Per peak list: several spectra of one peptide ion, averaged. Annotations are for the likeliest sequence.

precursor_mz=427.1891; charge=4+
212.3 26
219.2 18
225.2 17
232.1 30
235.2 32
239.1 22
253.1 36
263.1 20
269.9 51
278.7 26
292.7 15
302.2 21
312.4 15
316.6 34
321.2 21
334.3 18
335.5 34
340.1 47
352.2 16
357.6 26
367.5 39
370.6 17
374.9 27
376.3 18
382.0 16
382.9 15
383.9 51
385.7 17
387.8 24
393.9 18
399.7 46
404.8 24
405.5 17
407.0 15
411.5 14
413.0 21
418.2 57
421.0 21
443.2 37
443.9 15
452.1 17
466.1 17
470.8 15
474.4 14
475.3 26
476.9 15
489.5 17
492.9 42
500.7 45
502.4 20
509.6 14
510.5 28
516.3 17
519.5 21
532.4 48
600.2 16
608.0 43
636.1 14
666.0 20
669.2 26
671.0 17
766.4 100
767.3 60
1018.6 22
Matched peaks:
y(8) or b(16) 2+ 766.4
y(4) 418.2
y(8) 2+ 383.9
y(6) 532.4
y(12) 2+ 608.0
y(2) 232.1
y(5) 475.3
y(7) 669.2
y(10) 1018.6
b(10) 2+ 519.5
y(9) 3+ 302.2
b(9) 2+ 470.8
Likeliest peptide: GTAM[+15.9949]N[+0.9840]PVDHPHGGGEGR (99%)
Modifications: oxidation on M4 and deamidation on N5
Elemental formula: C68H104N24O26S
Calculated monoisotopic mass: 1704.7274 Da
Intensity explained: 27%
Bonds covered: 9 of 16
Protein match: Large ribosomal subunit protein uL2 (rplB, P60422)
Location: 222-238
Protein's organism: Escherichia coli

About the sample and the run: Species: Escherichia coli. Precursors were fragmented using HCD. Expect fragment mass errors of up to 0.5 m/z.